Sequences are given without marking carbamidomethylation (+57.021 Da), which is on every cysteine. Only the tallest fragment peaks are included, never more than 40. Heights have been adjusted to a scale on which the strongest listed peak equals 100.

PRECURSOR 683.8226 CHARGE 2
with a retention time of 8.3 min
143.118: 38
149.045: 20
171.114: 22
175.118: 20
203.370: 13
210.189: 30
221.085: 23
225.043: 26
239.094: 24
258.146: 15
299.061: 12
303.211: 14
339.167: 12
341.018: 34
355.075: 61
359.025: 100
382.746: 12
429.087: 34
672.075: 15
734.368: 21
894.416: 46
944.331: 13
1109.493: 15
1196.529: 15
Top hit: GLSSQCSNTEKR
P(correct): 99%
Close rivals: none
Molecular formula: C52H91N19O22S
Calculated mass: 1365.6307 Da
Error: -0.0 ppm
Share of listed intensity explained: 32%
Species: Homo sapiens
Observed mass: 1365.631 Da
Fragment ions:
175.12,y1
303.21,y2
734.37,y6
894.42,y7
1109.49,y9
1196.53,y10
171.11,b2
258.15,b3
143.12,a2

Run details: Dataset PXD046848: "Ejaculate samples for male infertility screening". The analysed material came from Homo sapiens. Sample details: material: seminal plasma; clinical group: healthy normozoospermic fertile. Proteins were cut into peptides with trypsin. What were the spectra measured on? Q Exactive HF.